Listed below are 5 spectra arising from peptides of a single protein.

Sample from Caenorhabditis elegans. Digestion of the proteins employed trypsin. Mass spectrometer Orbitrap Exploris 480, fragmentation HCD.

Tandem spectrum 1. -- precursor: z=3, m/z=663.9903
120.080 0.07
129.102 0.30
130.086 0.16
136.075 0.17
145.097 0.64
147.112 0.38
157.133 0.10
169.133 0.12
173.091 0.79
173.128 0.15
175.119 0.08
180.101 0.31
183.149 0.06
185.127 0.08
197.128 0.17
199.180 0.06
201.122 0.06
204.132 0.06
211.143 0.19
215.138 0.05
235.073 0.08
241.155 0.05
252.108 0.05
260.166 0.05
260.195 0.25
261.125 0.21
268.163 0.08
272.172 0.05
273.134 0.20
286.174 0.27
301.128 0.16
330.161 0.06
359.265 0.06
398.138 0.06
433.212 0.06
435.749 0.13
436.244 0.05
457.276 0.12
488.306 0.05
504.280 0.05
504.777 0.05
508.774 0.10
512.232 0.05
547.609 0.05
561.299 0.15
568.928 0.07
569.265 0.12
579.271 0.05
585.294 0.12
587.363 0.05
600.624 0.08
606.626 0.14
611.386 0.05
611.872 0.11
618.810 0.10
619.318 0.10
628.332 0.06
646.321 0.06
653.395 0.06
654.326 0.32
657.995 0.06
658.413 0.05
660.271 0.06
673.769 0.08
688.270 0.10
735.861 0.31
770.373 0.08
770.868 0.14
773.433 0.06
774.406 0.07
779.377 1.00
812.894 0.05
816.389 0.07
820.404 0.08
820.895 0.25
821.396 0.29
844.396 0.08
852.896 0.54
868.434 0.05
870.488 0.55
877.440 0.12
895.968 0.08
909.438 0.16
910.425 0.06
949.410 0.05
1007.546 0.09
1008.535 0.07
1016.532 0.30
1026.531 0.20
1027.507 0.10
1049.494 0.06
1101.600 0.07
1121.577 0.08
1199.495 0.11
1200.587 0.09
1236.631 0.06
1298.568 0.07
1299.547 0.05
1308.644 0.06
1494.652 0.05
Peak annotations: 147.112 (y1), 260.195 (y2), 359.265 (y3), 488.306 (y4), 658.413 (y6), 773.433 (y7), 870.488 (y8), 435.749 (y8++), 1007.546 (y9), 504.280 (y9++), 1121.577 (y10), 561.299 (y10++), 618.810 (y11++), 654.326 (y12++), 735.861 (y13++), 779.377 (y14++), 852.896 (y15++), 568.928 (y15+++), 909.438 (y16++), 606.626 (y16+++), 173.091 (b2), 286.174 (b3), 433.212 (b4), 129.102 (y1-H2O), 130.086 (y1-NH3), 770.373 (y14-H2O++), 770.868 (y14-NH3++), 820.895 (y15-CH4SO++), 877.440 (y16-CH4SO++), 268.163 (b3-H2O), 1199.495 (b11-H2O), 145.097 (a2), 157.133 (int. AL-CO), 185.127 (int. AL), 235.073 (int. M(ox)S), 252.108 (int. NH), 261.125 (int. LM(ox)), 398.138 (int. M(ox)SY), 512.232 (int. PDAVE), 136.075 (Y immonium), 504.777 (y9++ M+1), 569.265 (y15+++ M+1), 619.318 (y11++ M+1), 821.396 (y15-CH4SO++ M+1)
Sequence: TALM(ox)SYADNHPDAVEVLK
Estimated confidence: almost certain, 99%
Alternatives: nothing close

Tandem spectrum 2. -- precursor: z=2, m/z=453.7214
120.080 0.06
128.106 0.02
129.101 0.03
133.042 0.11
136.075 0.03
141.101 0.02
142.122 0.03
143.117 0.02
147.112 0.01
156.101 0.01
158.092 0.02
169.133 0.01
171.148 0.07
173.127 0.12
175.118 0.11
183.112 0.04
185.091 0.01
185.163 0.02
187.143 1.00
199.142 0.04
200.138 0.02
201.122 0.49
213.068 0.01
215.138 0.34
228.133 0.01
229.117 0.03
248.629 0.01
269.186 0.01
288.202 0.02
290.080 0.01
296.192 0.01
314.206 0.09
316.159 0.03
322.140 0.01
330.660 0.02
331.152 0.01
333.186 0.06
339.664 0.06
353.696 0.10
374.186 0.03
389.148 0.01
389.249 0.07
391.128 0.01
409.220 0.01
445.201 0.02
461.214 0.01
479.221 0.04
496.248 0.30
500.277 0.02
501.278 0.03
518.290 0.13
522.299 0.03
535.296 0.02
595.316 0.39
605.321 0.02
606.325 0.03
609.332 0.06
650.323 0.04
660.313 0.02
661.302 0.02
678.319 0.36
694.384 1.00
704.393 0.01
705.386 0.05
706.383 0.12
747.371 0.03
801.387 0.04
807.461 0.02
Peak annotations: 175.118 (y1), 288.202 (y2), 389.249 (y3), 518.290 (y4), 678.319 (y5), 339.664 (y5++), 229.117 (b2), 389.148 (b3), 158.092 (y1-NH3), 500.277 (y4-H2O), 660.313 (y5-H2O), 330.660 (y5-H2O++), 331.152 (y5-NH3++), 201.122 (a2), 445.201 (precursor-NH3++), 391.128 (int. C(cam)ET), 133.042 (C(cam) immonium)
Sequence: DLC(cam)ETLR
Estimated confidence: almost certain, 98%
Alternatives: nothing close

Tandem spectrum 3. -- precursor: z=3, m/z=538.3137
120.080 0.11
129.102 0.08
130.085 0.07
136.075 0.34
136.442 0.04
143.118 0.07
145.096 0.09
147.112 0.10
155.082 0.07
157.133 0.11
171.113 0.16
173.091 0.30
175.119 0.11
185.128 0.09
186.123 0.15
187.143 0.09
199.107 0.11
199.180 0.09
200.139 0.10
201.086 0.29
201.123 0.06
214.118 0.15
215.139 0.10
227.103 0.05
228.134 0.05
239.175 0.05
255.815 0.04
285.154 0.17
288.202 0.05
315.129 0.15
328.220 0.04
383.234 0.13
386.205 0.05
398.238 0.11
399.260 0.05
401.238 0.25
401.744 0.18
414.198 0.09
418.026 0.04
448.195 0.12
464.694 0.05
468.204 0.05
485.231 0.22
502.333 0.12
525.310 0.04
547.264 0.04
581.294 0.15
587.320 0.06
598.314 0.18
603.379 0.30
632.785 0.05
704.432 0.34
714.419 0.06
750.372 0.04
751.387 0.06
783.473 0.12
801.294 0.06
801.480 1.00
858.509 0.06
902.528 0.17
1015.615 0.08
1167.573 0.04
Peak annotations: 175.119 (y1), 288.202 (y2), 502.333 (y4), 603.379 (y5), 704.432 (y6), 801.480 (y7), 401.238 (y7++), 902.528 (y8), 1015.615 (y9), 201.086 (b2), 315.129 (b3), 414.198 (b4), 485.231 (b5), 598.314 (b6), 783.473 (y7-H2O), 468.204 (b5-NH3), 581.294 (b6-NH3), 173.091 (a2), 386.205 (a4), 143.118 (int. VA-CO), 157.133 (int. AI-CO), 171.113 (int. VA), 185.128 (int. AI), 186.123 (int. NV-CO), 187.143 (int. IT-CO), 199.107 (int. TP), 214.118 (int. NV), 215.139 (int. IT), 285.154 (int. NVA), 328.220 (int. IIT), 398.238 (int. NVAI), 399.260 (int. AIIT)
Sequence: AENVAIITPTTTILR
Estimated confidence: almost certain, 99%
Alternatives: nothing close

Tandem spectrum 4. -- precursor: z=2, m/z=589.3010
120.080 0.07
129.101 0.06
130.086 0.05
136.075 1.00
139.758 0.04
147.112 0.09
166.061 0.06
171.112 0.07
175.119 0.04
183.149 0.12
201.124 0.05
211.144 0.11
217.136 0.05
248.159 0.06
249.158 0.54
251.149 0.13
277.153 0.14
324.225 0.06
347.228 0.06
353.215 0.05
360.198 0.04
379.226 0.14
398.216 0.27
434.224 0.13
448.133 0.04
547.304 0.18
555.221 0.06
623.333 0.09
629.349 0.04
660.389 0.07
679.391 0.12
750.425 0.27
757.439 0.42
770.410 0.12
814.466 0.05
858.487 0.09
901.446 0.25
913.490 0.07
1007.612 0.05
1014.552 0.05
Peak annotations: 147.112 (y1), 248.159 (y2), 347.228 (y3), 623.333 (y5), 770.410 (y6), 901.446 (y7), 277.153 (b2), 129.101 (y1-H2O), 130.086 (y1-NH3), 249.158 (a2), 201.124 (int. VT), 120.080 (F immonium), 136.075 (Y immonium)
Sequence: YIMFFEVTK
Estimated confidence: almost certain, 99%
Alternatives: nothing close

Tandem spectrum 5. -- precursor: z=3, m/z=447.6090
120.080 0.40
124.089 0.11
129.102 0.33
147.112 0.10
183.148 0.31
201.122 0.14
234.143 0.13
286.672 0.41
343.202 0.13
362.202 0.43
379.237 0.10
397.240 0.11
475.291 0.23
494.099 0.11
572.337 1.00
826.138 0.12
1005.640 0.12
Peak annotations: 147.112 (y1), 234.143 (y2), 362.202 (y4), 475.291 (y5), 572.337 (y6), 286.672 (y6++), 129.102 (y1-H2O), 201.122 (int. SL)
Sequence: TLQSLLIPIGASK
Estimated confidence: almost certain, 99%
Alternatives: nothing close

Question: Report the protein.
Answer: SH3 domain-containing protein (pix-1, Q21430).

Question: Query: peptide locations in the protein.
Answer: TLQSLLIPIGASK (114-126), TALMSYADNHPDAVEVLK (180-197), DLCETLR (264-270), YIMFFEVTK (323-331), AENVAIITPTTTILR (387-401).

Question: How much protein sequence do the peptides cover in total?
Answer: Of 646 residues, they cover 62 (10%).